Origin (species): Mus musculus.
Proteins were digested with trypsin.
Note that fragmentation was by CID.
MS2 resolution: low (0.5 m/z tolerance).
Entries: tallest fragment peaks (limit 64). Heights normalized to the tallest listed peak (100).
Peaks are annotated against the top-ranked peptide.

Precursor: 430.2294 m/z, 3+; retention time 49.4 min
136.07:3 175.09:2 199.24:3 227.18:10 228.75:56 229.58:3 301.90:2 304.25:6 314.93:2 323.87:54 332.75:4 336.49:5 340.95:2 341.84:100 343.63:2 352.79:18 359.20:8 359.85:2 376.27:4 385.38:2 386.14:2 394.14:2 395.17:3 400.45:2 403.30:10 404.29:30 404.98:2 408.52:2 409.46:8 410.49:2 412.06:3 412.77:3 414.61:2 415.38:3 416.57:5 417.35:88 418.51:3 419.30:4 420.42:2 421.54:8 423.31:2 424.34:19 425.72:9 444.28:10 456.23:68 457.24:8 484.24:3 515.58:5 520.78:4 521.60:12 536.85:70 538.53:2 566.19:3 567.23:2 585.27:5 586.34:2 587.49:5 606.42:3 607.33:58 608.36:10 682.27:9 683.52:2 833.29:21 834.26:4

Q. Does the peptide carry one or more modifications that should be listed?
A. Yes, specifically a TMT 6/10/11-plex tag on the N-terminus.

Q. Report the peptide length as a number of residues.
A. 9 residues.

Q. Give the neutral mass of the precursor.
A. The m/z less the proton mass (1.00728), all multiplied by 3, is 1287.666 Da.

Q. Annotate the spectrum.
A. y1 175.09, y3 359.20, y4 456.23, y4^2+ 228.75, y5 585.27, y6 682.27, y6^2+ 341.84, b2 444.28, b3 607.33, b4^2+ 352.79, b5 833.29, b5^2+ 417.35, prec-H2O^3+ 424.34, Y immonium 136.07, y4 isotope 457.24, y5 isotope 586.34, b3 isotope 608.36, b5 isotope 834.26

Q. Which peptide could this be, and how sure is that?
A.
1. [TMT6plex]-DVYPEPPSR: high, 99%

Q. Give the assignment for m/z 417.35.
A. m/z 417.35 = b5^2+; the first 5 residues (DVYPE), charge 2+.

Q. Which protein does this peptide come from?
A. NADH dehydrogenase [ubiquinone] 1 beta subcomplex subunit 10 (Ndufb10, Q9DCS9), residues 8 to 16.

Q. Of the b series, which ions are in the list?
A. b2, b3, b4 and b5.